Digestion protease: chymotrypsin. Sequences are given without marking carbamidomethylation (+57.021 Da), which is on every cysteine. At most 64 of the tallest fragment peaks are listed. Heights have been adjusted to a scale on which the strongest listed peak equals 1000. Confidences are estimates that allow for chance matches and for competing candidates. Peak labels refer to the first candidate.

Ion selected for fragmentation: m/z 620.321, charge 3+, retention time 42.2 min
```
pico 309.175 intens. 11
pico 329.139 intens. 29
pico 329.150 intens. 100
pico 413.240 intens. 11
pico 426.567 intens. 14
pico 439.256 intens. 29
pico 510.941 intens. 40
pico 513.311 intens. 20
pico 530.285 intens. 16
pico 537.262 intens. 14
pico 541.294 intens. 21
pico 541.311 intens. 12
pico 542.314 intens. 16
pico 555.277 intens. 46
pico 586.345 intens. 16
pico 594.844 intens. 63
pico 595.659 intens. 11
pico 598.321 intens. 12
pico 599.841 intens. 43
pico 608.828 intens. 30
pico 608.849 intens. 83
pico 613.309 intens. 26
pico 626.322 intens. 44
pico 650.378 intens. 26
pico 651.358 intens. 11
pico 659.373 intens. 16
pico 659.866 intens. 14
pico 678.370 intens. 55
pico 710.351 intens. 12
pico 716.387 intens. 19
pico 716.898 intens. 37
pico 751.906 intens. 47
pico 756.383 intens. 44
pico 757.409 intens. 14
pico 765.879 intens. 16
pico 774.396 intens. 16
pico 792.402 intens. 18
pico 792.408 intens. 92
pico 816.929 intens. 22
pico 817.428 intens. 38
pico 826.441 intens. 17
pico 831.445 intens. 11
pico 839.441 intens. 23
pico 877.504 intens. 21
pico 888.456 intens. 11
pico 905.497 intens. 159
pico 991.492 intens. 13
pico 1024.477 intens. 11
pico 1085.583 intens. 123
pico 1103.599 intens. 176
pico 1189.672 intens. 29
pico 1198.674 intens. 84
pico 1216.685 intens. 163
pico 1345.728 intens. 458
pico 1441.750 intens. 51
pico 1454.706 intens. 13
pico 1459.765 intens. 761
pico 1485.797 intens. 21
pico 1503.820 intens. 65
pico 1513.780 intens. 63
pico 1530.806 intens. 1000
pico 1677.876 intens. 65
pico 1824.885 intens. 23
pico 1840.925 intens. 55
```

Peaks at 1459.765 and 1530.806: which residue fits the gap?
The peaks are 71.041 apart, matching alanine (A) with residue mass 71.037.

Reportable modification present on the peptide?
No modification to report.

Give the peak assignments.
329.150 [y2]; 541.311 [b5]; 555.277 [int(PTIEN)]; 599.841 [b11-H2O++]; 608.849 [b11++]; 650.378 [a6]; 678.370 [b6]; 774.396 [b7-H2O]; 792.408 [b7]; 839.441 [b15++]; 877.504 [a8]; 905.497 [b8]; 1085.583 [b10-H2O]; 1103.599 [b10]; 1198.674 [b11-H2O]; 1216.685 [b11]; 1345.728 [b12]; 1441.750 [b13-H2O]; 1459.765 [b13]; 1513.780 [b14-NH3]; 1530.806 [b14]; 1677.876 [b15]

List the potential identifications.
RLAEAHNLPTIENAFY
Chance of being right: 0.99
Also possible: none found

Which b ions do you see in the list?
b5, b6, b7, b8, b10, b11, b12, b13, b14 and b15.